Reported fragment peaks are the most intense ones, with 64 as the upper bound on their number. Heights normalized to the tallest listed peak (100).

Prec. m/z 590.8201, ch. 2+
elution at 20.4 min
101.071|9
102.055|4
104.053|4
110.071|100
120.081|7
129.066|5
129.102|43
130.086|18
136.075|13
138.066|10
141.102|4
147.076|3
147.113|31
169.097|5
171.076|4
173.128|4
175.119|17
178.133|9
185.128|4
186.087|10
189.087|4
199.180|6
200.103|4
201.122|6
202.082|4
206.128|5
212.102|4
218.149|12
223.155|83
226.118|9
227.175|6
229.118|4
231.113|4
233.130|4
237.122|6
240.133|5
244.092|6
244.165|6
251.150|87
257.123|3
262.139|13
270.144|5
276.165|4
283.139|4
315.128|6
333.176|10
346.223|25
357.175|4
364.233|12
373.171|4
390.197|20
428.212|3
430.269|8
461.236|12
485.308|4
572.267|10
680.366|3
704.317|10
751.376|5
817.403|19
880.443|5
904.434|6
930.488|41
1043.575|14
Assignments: y1 at 147.113, y2 at 262.139, y3 at 333.176, y4 at 390.197, y5 at 461.236, y7 at 704.317, y8 at 817.403, y9 at 930.488, y10 at 1043.575, b2 at 251.150, b3 at 364.233, y1-H2O at 129.102, y1-NH3 at 130.086, y4-NH3 at 373.171, y6-NH3 at 572.267, b3-H2O at 346.223, a2 at 223.155, internal AG at 129.066, internal LI-CO at 199.180, internal QA at 200.103, internal LD-CO at 201.122, internal LI at 227.175, internal LD at 229.118, internal DQ at 244.092, internal QAG at 257.123, internal DQA at 315.128, internal LDQ at 357.175, internal LDQA at 428.212, imm. Q at 101.071, imm. H at 110.071
Assignment: HLILDQAGADK (99%)
PTMs: none | Calculated mass: 1179.6248 Da | Error: +0.7 ppm | Share of listed intensity explained: 75% | Cleavages seen: 9 of 10 | Protein match: Protein kinase domain-containing protein (PCOR1329_LOCUS57454, A0ABN9VHE1) | Residues the ladder does not order: D5-Q6

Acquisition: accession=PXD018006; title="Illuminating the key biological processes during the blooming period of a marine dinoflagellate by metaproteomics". Source species: Prorocentrum donghaiense. Experimental condition: material: cells (field phytoplankton); setting: coastal sea, dinoflagellate bloom area; extract: tryptic peptides, high-pH reversed-phase fraction. Enzyme: trypsin. Spectra were recorded on Q Exactive HF using HCD fragmentation.